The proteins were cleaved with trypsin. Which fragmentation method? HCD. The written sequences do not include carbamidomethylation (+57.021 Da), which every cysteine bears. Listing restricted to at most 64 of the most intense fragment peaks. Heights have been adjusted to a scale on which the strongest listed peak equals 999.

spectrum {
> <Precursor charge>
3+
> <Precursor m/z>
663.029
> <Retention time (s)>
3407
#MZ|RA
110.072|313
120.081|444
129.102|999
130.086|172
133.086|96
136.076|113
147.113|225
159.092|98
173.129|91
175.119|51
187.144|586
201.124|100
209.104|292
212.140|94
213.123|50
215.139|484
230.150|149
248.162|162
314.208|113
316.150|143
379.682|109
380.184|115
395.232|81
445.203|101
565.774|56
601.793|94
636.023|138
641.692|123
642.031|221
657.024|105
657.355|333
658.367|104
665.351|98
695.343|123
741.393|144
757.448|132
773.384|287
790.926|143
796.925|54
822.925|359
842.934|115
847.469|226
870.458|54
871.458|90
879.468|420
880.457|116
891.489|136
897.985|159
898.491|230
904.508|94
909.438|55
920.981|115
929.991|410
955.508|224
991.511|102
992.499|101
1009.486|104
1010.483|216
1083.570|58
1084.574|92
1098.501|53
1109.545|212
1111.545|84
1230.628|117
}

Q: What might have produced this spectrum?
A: KTIVTDVFQGSM[+15.9949]RIFTK - almost certain, 99%

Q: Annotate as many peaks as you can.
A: 120.081 [imm F]; 129.102 [y1-H2O]; 130.086 [y1-NH3]; 147.113 [y1]; 173.129 [internal VT-CO]; 187.144 [internal TI-CO]; 201.124 [internal VT]; 212.140 [b2-H2O]; 213.123 [b2-NH3]; 215.139 [internal TI]; 230.150 [b2]; 248.162 [y2]; 314.208 [internal TIV]; 316.150 [internal VTD]; 395.232 [y3]; 641.692 [precursor-CH4SO 3+]; 642.031 [precursor-CH4SO 3+ isotope]; 657.024 [precursor-H2O 3+]; 657.355 [precursor-NH3 3+]; 658.367 [b6]; 665.351 [y11 2+]; 741.393 [y13-CH4SO 2+]; 757.448 [b7]; 773.384 [y13 2+]; 790.926 [y14-CH4SO 2+]; 796.925 [b14 2+]; 822.925 [y14 2+]; 847.469 [y15-CH4SO 2+]; 870.458 [b15 2+]; 879.468 [y15 2+]; 880.457 [y7-H2O]; 898.491 [y7]; 904.508 [b8]; 920.981 [b16 2+]; 929.991 [y16 2+]; 955.508 [y8]; 1083.570 [y9]; 1230.628 [y10]

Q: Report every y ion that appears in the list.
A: y1, y2, y3, y7, y8, y9, y10, y11, y13, y14, y15 and y16.